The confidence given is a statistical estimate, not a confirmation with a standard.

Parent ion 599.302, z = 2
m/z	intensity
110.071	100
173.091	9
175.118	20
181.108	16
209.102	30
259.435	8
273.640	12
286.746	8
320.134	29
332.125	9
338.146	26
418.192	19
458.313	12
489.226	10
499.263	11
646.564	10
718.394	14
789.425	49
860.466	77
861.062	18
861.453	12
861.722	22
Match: EAHAAMELVAR
Assignment confidence: 90%
PTMs: none
Chemical formula: C50H84N16O16S
Explained intensity: 81%
Bond coverage: 6 of 10
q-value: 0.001
Protein match: Arginase (rocF, A0A558GEV3)
Location: 251-261
Organism: Haloferax volcanii
Precursor neutral mass: 1196.589 Da
What each peak is:
110.071	100	imm(H)
173.091	9	a2
175.118	20	y1
181.108	16	int. AH-CO
209.102	30	int. AH
259.435	8	?
273.640	12	?
286.746	8	?
320.134	29	b3-H2O
332.125	9	int. AME
338.146	26	b3
418.192	19	b8-H2O++
458.313	12	y4
489.226	10	?
499.263	11	y9++
646.564	10	?
718.394	14	y6
789.425	49	y7
860.466	77	y8
861.062	18	?
861.453	12	?
861.722	22	?

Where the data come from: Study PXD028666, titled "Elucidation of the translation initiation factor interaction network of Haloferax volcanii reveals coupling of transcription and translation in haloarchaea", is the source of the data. This one is from Haloferax volcanii. The study maps the protein-protein interaction network of archaeal translation initiation factors and RNA polymerase subunits in Haloferax volcanii. N-terminally His6-tagged baits were overproduced in deletion or wild-type strains, affinity isolated under high salt, and co-isolated proteins identified by LC-MS/MS, with DHFR-overproducing and empty-vector strains as negative controls, in three biological replicates. Experimental condition: material: cytoplasmic extract, nickel affinity eluate; extract: His6-tag co-affinity isolation, tryptic digest. Protease: trypsin. Measured on LTQ Orbitrap Velos (HCD).